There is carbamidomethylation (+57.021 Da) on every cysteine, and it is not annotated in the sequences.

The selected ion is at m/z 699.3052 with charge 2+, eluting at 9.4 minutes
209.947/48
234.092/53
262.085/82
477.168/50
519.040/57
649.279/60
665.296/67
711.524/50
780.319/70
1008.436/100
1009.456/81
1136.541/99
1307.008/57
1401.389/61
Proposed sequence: TCKDLDECQTK
Confidence in the match: 90%
Elemental formula: C54H92N16O23S2
Monoisotopic mass: 1396.5963 Da
Precursor mass error: -0.3 ppm
Share of listed intensity explained: 50%
Cleavages seen: 4 of 10
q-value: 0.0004
Peaks accounted for: 1008.436 y8, 1136.541 y9, 262.085 b2, 780.319 y6, 665.296 y5, 234.092 a2

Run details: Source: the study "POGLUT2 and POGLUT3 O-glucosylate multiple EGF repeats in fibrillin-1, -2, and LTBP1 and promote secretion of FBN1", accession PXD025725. In terms of species, the sample is from Homo sapiens. Recorded for this sample: strain: HEK293T; material: recombinant protein purified from conditioned medium; genotype: wild type; protein: FBN2 C-terminal fragment. Digestion protease: trypsin. Instrument: Q Exactive; fragmentation: HCD.